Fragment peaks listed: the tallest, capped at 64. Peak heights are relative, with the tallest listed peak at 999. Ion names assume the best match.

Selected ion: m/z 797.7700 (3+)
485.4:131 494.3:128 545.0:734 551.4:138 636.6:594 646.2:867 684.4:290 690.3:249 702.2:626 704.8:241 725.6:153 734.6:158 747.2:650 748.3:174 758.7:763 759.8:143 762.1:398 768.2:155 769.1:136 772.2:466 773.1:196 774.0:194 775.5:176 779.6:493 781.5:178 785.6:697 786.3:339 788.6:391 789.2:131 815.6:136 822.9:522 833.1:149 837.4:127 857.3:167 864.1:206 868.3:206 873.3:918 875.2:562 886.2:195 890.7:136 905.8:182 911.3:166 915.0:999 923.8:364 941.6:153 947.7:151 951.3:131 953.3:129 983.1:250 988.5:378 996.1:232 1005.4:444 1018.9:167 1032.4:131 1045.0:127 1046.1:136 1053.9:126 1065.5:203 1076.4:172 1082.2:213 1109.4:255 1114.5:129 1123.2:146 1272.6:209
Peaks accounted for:
mz,ion
545.0,y5+
646.2,y6+
747.2,y7+
875.2,y8+
988.5,y9+
762.1,y14++
947.7,y17++
1018.9,y19++
868.3,b9+
1005.4,b10+
1076.4,b11+
1272.6,b13+
636.6,b13++
702.2,b14++
758.7,b15++
822.9,b16++
873.3,b17++
923.8,b18++
1123.2,b22++
857.3,y8-H2O+
915.0,b18-H2O++
748.3,y7+ 13C
Match: AVIAAAEELHAPVMLQTTPSTIK (prob. 99%)
Calculated mass: 2390.2879 Da
Intensity explained: 54%
Bonds covered: 12 of 22
Residues the ladder does not order: A1-A4, E7-L9, P12-V13, P19-I22

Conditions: enzyme=trypsin. Recorded with CID fragmentation (instrument: Orbitrap Fusion Lumos). The fragment scans are low resolution (about ±0.5 m/z).